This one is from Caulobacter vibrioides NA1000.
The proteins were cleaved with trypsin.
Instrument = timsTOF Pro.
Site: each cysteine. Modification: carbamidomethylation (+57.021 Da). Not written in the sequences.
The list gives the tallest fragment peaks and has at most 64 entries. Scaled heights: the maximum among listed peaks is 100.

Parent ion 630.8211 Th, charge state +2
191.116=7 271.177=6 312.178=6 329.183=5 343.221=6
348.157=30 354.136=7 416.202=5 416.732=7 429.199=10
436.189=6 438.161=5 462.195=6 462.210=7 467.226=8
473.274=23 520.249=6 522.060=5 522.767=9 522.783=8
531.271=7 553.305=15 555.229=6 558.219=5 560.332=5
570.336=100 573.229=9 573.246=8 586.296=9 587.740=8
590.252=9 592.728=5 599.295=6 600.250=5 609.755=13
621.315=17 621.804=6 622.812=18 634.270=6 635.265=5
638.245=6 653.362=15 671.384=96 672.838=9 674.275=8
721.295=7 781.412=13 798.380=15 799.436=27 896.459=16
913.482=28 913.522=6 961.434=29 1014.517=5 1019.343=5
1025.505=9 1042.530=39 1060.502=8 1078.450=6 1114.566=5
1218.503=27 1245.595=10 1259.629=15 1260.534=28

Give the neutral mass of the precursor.
From (m/z − 1.00728) × 2 we get 1259.628 Da.

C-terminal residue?
Residue: arginine (R).

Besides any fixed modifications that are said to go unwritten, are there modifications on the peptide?
No.

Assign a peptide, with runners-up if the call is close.
#1 FAENQTPNAIR, probability 99%

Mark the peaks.
191.116 [a2] | 271.177 [y2-NH3] | 348.157 [b3] | 462.195 [b4] | 473.274 [y4] | 553.305 [y5-NH3] | 570.336 [y5] | 573.229 [b5-NH3] | 590.252 [b5] | 621.804 [prec-H2O++] | 653.362 [y6-H2O] | 671.384 [y6] | 674.275 [b6-NH3] | 799.436 [y7] | 896.459 [y8-NH3] | 913.482 [y8] | 1025.505 [y9-NH3] | 1042.530 [y9]

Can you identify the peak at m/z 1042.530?
m/z 1042.530 is due to y9, that is, the last 9 residues (ENQTPNAIR), charge 1+.